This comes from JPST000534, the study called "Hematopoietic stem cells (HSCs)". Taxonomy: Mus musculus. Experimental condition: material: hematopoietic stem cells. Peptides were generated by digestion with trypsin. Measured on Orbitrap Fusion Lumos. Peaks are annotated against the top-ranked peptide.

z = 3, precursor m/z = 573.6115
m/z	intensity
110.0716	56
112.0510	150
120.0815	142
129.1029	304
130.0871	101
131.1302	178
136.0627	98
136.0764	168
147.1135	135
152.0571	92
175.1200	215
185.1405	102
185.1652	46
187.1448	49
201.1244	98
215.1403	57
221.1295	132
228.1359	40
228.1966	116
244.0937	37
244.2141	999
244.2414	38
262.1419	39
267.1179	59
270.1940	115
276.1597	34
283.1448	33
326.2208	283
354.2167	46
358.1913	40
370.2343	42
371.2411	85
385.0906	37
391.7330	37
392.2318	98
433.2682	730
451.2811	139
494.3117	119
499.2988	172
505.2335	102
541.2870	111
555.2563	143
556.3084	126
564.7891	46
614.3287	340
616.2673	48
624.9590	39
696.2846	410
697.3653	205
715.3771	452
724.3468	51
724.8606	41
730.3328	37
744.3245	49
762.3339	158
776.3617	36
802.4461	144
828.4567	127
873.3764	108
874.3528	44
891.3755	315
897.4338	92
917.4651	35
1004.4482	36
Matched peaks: 715.3771 is b6, 614.3287 is b5, 891.3755 is y7, 129.1029 is y1-H2O, 697.3653 is b6-H2O, 499.2988 is b4, 762.3339 is y6, 147.1135 is y1, 828.4567 is b7, 505.2335 is y4, 130.0871 is y1-NH3, 371.2411 is b3, 744.3245 is y6-H2O, 616.2673 is y5-NH3, 354.2167 is b3-NH3, 874.3528 is y7-NH3, 358.1913 is b6²⁺, 262.1419 is y2, 1004.4482 is y8
Candidate peptides: {"RTIQDTLEEQNEDK": "99%"}
Mods: none
Matched intensity: 32%
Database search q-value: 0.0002
Protein's organism: Mus musculus
Neutral mass: 1717.813 Da